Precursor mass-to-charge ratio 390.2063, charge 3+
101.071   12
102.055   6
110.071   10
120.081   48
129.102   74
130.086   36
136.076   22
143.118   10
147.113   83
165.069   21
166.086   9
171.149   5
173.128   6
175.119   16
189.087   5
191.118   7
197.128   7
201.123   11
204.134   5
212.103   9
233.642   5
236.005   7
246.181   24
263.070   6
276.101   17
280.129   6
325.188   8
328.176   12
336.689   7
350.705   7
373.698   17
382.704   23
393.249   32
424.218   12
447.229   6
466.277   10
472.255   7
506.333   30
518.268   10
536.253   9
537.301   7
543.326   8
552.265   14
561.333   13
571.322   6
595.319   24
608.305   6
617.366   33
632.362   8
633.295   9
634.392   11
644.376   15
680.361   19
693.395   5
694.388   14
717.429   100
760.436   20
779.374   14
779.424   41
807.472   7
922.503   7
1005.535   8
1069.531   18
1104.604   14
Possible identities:
- VM[+15.9949]DLVEYRK [firm, 99%]
PTMs: oxidation on M2
Elemental formula: C51H85N13O16S
Theoretical neutral mass: 1167.5958 Da
Order not shown by the fragments: Y7-R8
Fragment annotation: 147.11 y1+, 466.28 y3+, 233.64 y3++, 595.32 y4+, 694.39 y5+, 807.47 y6+, 922.50 y7+, 1069.53 y8+, 129.10 y1-H2O+, 130.09 y1-NH3+, 1005.54 y8-CH4SO+, 102.06 Imm-E, 136.08 Imm-Y

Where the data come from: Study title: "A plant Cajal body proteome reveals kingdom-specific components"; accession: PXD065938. organism=Nicotiana benthamiana. Experimental condition: material: leaf nuclear fractions and isolated Cajal bodies; extract: fluorescence-activated sorted nuclei and particles, crosslink reversed; method: label-free, Orbitrap Exploris 480, top20 HCD; pooled peak list. Digestion protease: trypsin. Fragment m/z values are singly charged equivalents where a charge could be assigned, and as recorded otherwise.